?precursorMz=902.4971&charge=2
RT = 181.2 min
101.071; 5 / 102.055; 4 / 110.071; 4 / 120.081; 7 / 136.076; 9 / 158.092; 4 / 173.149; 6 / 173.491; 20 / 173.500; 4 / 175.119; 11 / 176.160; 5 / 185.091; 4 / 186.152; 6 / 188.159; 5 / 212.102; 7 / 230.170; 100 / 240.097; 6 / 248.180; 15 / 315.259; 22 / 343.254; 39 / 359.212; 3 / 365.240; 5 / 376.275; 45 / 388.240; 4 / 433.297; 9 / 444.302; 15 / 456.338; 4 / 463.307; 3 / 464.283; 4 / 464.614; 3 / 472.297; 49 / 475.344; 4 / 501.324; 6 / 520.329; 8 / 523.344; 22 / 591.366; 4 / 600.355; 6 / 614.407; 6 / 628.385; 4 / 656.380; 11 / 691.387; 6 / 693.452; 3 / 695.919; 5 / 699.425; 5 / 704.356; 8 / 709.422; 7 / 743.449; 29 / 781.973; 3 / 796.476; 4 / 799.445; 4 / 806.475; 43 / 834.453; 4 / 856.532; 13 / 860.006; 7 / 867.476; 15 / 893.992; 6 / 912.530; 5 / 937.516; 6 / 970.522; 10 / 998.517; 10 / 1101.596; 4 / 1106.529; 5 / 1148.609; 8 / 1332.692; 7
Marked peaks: 102.055 is Imm-E, 120.081 is Imm-F, 185.091 is internal PS, 212.102 is internal PN, 230.170 is cleaved tag, 315.259 is a1, 343.254 is b1, 376.275 is y1, 444.302 is a2, 472.297 is b2, 523.344 is y2, 628.385 is a4, 656.380 is b4, 709.422 is y3, 806.475 is y4, 867.476 is b6, 937.516 is y5, 970.522 is a7, 998.517 is b7, 1148.609 is y7, 1332.692 is y9
First choice: [TMT6plex]-LEPSPNMPWFK[TMT6plex]
Certainty: 0.99
Mods: a TMT 6/10/11-plex tag on the N-terminus and a TMT 6/10/11-plex tag on K11
Chemical formula: C80[13C]8H132N16[15N]2O20S
Calculated mass: 1802.9795 Da
Mass error: +0.1 ppm
Matched intensity: 61%
Cleavages seen: 8 of 10
Peptide ends: one end was not made by the enzyme
Order taken from the database: P3-S4, P5-N6

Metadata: Species sampled: Sus scrofa domesticus. Experimental condition: strain: Large White; material: myocardial tissue. Digestion enzyme: trypsin. The measurements used Orbitrap Fusion as the mass spectrometer and HCD for fragmentation.